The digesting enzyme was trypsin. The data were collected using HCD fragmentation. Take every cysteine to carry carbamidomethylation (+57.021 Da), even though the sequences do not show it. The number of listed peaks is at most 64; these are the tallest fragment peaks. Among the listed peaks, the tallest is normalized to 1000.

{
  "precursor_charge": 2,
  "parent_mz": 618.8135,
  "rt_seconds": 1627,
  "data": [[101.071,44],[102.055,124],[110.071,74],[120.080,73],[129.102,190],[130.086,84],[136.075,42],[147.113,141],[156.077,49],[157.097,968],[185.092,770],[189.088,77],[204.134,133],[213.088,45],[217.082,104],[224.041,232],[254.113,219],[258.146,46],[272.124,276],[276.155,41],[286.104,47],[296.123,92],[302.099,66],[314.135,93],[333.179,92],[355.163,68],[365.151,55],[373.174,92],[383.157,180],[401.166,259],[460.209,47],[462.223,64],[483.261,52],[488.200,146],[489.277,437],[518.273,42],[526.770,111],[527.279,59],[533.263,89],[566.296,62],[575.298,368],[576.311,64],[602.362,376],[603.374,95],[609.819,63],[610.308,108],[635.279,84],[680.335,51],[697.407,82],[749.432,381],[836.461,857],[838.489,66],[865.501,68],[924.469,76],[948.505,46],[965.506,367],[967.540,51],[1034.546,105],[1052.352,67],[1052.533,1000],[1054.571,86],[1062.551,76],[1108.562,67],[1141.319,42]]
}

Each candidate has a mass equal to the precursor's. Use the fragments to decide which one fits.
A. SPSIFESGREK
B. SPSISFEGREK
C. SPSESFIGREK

C - SPSESFIGREK. How many b and y ions match? 11 for A, 10 for B and 15 for C.

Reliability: 99%
Fragment matches: 102.055 [immonium E], 120.080 [immonium F], 129.102 [y1-H2O], 130.086 [y1-NH3], 147.113 [y1], 157.097 [a2], 185.092 [b2], 189.088 [int. SE-CO], 217.082 [int. SE], 254.113 [b3-H2O], 258.146 [y2-H2O], 272.124 [b3], 276.155 [y2], 296.123 [int. PSE-H2O], 314.135 [int. PSE], 373.174 [a4], 383.157 [b4-H2O], 401.166 [b4], 483.261 [y8²⁺], 488.200 [b5], 489.277 [y4], 526.770 [y9²⁺], 566.296 [y10-H2O²⁺], 575.298 [y10²⁺], 602.362 [y5], 610.308 [parent-NH3²⁺], 749.432 [y6], 836.461 [y7], 965.506 [y8], 1052.533 [y9]